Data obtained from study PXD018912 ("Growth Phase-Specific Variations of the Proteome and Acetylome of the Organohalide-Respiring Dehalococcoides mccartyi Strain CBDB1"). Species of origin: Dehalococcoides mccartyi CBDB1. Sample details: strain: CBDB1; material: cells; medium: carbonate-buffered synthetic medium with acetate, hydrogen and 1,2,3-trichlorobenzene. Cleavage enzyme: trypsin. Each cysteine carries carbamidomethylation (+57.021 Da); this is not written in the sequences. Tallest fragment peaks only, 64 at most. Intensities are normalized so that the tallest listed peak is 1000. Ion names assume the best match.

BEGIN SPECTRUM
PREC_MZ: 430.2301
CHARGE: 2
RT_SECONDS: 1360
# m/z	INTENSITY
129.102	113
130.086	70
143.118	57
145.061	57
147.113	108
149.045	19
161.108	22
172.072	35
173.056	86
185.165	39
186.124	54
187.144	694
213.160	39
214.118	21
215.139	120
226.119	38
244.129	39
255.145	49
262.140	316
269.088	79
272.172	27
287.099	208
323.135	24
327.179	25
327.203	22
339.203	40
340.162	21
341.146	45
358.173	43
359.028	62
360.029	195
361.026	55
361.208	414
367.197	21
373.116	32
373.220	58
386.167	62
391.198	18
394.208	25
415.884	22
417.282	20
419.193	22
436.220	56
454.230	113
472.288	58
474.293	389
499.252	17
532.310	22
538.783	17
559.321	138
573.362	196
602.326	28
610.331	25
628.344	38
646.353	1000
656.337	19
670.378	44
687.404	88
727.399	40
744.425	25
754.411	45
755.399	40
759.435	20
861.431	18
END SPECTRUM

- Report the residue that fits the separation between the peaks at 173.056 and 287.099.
  Gap: 114.043 | Match: asparagine (N) | Residue mass: 114.043

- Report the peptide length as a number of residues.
  The peptide is 8 residues long.

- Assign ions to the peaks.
  y1 (147.113), y2 (262.140), y3 (361.208), y4 (474.293), y5 (573.362), y6 (687.404), y7 (744.425), b2 (173.056), b3 (287.099), b4 (386.167), b5 (499.252), y1-H2O (129.102), y1-NH3 (130.086), y2-H2O (244.129), y6-NH3 (670.378), y7-NH3 (727.399), b3-H2O (269.088), a2 (145.061), a4 (358.173), internal NVI (327.203)

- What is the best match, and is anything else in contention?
  DGNVIVDK
Match confidence: 99%

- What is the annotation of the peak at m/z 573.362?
  The ion at m/z 573.362 is y5, corresponding to the last 5 residues (VIVDK), charge 1+.

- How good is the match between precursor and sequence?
  The error is +1.1 ppm relative to the theoretical m/z of 430.2296.

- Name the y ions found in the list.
  y1, y2, y3, y4, y5, y6 and y7.